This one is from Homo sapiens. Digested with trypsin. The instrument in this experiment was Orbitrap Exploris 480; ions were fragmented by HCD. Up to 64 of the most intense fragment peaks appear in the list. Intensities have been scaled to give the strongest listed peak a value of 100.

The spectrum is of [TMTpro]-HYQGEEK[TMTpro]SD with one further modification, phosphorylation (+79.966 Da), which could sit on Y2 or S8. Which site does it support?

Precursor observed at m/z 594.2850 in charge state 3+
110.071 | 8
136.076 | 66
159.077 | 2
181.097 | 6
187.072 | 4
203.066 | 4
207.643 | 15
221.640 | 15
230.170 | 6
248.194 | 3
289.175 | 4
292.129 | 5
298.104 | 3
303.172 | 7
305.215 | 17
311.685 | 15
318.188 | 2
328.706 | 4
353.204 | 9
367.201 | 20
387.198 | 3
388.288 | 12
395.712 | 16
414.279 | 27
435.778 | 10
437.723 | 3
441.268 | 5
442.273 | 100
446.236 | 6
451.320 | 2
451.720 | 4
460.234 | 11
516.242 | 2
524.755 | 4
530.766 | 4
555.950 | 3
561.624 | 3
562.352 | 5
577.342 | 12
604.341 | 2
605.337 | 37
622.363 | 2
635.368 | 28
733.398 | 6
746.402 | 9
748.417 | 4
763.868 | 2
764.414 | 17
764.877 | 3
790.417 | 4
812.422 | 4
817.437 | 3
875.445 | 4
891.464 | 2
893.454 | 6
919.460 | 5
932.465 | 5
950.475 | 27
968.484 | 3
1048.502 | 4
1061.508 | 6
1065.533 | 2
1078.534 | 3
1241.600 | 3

The site of modification is S8; the peptide is [TMTpro]-HYQGEEK[TMTpro]S[Phospho]D. Compatible with b3(2+) at 367.201, b4(2+) at 395.712 and b2 at 605.337: S8. Not compatible: Y2.

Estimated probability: 0.99
Peak annotations:
imm. H 110.071
imm. Y 136.076
internal GE-28 159.077
internal GE 187.072
y2-98 203.066
b1(2+) 221.640
internal YQ 292.129
b2(2+) 303.172
whole tag 305.215
y3-98(2+) 318.188
b3(2+) 367.201
b4-17(2+) 387.198
b4(2+) 395.712
a1 414.279
b1 442.273
b5-17(2+) 451.720
b5(2+) 460.234
b6-17(2+) 516.242
b6(2+) 524.755
prec-98(3+) 561.624
internal EK[TMTpro] 562.352
a2 577.342
b2 605.337
y3-98 635.368
b3 733.398
internal GEEK[TMTpro] 748.417
y4-98 764.414
b4 790.417
a5 891.464
y5-98 893.454
b5 919.460
y6-98 950.475
b6 1048.502
y7-98 1078.534
y8-98 1241.600